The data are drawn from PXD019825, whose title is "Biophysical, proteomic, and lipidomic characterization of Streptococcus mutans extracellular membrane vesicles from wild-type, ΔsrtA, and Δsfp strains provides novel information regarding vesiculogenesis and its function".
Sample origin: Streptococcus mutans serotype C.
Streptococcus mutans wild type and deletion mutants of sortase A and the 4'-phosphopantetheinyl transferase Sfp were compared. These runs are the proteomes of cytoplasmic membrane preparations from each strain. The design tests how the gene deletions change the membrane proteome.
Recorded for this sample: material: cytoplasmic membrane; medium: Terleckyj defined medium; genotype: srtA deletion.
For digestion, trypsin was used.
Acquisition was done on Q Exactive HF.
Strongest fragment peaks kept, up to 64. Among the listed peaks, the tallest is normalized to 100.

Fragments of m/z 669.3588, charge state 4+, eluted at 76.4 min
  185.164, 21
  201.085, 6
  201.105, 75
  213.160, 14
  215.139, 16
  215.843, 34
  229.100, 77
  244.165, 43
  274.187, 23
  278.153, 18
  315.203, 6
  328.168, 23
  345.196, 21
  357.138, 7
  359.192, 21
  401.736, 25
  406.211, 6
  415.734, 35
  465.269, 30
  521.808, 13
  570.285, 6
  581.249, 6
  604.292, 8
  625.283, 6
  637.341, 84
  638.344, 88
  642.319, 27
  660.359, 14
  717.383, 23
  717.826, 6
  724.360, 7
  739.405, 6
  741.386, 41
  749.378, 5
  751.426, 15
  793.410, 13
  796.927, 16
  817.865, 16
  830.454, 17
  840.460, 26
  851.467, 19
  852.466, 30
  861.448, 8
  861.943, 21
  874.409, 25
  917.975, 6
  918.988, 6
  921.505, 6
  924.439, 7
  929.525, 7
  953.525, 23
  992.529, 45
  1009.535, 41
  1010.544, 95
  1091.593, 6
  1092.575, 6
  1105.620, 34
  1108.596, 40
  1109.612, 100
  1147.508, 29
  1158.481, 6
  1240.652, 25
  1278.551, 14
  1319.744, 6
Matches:
* VKNGQDVVLEDGTTIIAKDYISAPK: 90%
Modified residues: none
Molecular formula: C118H196N30O40
Mass error: -6.1 ppm
Backbone bonds with an ion: 13 of 24
Source protein: Ribonuclease Z (rnz, Q8DT90)
Organism: Streptococcus mutans
Neutral mass: 2673.406 Da
Order not shown by the fragments: V1-D6, G12-T13, T14-I15, D19-S22, P24-K25
Ions assigned: 244.165 -> y2 | 315.203 -> y3 | 625.283 -> b6-NH3 | 642.319 -> b6 | 660.359 -> y6-H2O | 724.360 -> b7-NH3 | 739.405 -> y14++ | 741.386 -> b7 | 793.410 -> y7 | 796.927 -> y15++ | 840.460 -> b8 | 861.448 -> y16++ | 921.505 -> y8 | 953.525 -> b9 | 992.529 -> y9 | 1105.620 -> y10 | 1319.744 -> y12